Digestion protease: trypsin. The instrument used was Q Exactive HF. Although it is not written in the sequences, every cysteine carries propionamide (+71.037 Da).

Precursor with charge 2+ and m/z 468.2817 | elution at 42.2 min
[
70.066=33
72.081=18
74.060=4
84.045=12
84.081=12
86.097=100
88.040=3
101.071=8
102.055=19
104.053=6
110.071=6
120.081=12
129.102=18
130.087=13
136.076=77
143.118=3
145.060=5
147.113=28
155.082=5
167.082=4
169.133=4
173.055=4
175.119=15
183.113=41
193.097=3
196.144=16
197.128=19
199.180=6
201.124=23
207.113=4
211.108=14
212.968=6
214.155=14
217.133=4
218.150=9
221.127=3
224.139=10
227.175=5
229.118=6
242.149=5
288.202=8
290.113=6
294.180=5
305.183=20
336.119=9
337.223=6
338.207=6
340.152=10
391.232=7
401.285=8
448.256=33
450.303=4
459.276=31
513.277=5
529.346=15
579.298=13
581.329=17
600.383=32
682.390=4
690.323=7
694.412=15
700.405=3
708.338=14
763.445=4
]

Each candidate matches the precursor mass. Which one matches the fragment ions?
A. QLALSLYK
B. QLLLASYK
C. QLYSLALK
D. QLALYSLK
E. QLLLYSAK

E, i.e. QLLLYSAK. b and y ions matched in the spectrum: 3 for A, 4 for B, 3 for C, 3 for D and 6 for E.

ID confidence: very high, 99%
Ions assigned:
m/z 86.097: immonium L/I
m/z 136.076: immonium Y
m/z 459.276: p-H2O++
m/z 147.113: y1
m/z 201.124: y2-NH3
m/z 305.183: y3
m/z 129.102: y1-H2O
m/z 581.329: y5
m/z 694.412: y6
m/z 214.155: a2
m/z 130.087: y1-NH3
m/z 84.045: immonium Q-NH3
m/z 84.081: immonium K-NH3
m/z 224.139: b2-H2O
m/z 218.150: y2
m/z 101.071: a1
m/z 337.223: b3-H2O
m/z 338.207: b3-NH3
m/z 199.180: int(LL-CO)
m/z 242.149: b2
m/z 227.175: int(LL)
m/z 450.303: b4-H2O
m/z 700.405: b6-H2O
Probably co-isolated: DGYAQILR/2 at m/z 468.25, with b2 173.055, y1 175.119, y2 288.202, b3 336.119, y3 401.285, y4 529.346, y5 600.383, y6 763.445